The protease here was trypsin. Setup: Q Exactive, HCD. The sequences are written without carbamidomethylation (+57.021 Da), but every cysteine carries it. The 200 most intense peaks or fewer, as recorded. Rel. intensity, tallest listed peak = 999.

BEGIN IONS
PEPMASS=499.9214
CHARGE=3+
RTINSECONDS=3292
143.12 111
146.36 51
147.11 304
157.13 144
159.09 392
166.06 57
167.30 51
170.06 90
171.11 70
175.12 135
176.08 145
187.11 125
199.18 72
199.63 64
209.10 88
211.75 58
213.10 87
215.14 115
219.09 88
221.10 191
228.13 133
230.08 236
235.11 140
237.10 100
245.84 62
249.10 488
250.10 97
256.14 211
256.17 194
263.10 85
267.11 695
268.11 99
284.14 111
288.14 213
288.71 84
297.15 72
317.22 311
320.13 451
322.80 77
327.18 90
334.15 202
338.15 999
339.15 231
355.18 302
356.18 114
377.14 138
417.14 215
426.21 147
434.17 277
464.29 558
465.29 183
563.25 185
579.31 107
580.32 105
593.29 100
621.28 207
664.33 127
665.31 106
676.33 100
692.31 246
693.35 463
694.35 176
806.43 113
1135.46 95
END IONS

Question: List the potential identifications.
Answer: EHAPWALNDFGIK
Conf.: 0.99

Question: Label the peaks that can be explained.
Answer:
143.12  internal GI-CO
147.11  y1
159.09  immonium W
171.11  internal GI
209.10  internal HA
228.13  internal LN
230.08  internal ND
235.11  internal DF-CO
249.10  b2-H2O
250.10  b2-H2O isotope
256.14  internal PW-CO
263.10  internal DF
267.11  b2
268.11  b2 isotope
284.14  internal PW
317.22  y3
320.13  b3-H2O
338.15  b3
339.15  b3 isotope
355.18  internal APW
356.18  internal APW isotope
377.14  internal NDF
434.17  internal NDFG
464.29  y4
465.29  y4 isotope
579.31  y5
621.28  b5
676.33  b12^2+
692.31  b6
693.35  y6
694.35  y6 isotope
806.43  y7

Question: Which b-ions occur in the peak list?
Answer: b2, b3, b5, b6 and b12.

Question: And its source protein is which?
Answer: 3-isopropylmalate dehydratase (MMYC01_204862, A0A175W5R4), residues 625 to 637.

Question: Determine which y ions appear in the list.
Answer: y1, y3, y4, y5, y6 and y7.

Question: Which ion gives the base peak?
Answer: m/z 338.15 corresponds to b3, i.e. the first 3 residues (EHA), charge 1+.